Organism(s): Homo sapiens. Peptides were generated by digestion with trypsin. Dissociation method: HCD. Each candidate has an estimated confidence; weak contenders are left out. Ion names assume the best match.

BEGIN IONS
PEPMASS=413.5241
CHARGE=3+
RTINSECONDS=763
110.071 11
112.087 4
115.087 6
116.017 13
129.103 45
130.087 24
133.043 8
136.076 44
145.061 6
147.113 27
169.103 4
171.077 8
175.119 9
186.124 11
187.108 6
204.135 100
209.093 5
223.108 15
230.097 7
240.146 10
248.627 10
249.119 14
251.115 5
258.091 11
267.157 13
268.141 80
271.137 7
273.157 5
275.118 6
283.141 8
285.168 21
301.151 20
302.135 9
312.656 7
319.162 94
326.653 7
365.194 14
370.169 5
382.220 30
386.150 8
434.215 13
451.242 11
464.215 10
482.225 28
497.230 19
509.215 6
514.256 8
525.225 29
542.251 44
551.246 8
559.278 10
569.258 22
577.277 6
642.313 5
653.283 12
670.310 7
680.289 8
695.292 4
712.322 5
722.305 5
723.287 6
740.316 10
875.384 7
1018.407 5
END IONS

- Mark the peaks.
    147.113 y1
  204.135 y2
  319.162 y3
  482.225 y4
  569.258 y5
  285.168 b2
  382.220 b3
  542.251 b4
  670.310 b5
  129.103 y1-H2O
  130.087 y1-NH3
  186.124 y2-H2O
  187.108 y2-NH3
  301.151 y3-H2O
  302.135 y3-NH3
  464.215 y4-H2O
  551.246 y5-H2O
  680.289 y6-NH3
  267.157 b2-H2O
  268.141 b2-NH3
  365.194 b3-NH3
  525.225 b4-NH3
  653.283 b5-NH3
  326.653 b5-H2O++
  740.316 b6-NH3
  370.169 b6-H2O++
  1018.407 b8-NH3
  509.215 b8-H2O++
  514.256 a4
  642.313 a5
  230.097 int. PC[Carbamidomethyl]-CO
  258.091 int. PC[Carbamidomethyl]
  386.150 int. PC[Carbamidomethyl]Q
  112.087 immonium R-NH3
  133.043 immonium C(cam)
  136.076 immonium Y

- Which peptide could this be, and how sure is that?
  QRPC[Carbamidomethyl]QSYN[Deamidated]GK
Probability correct: 0.99

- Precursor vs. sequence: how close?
  The error is -0.4 ppm relative to the theoretical m/z of 413.5243.

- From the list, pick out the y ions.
  y1, y2, y3, y4 and y5.

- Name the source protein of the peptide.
  Tetraspanin-8 (TSPAN8, P19075), residues 178 to 187.

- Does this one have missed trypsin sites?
  None.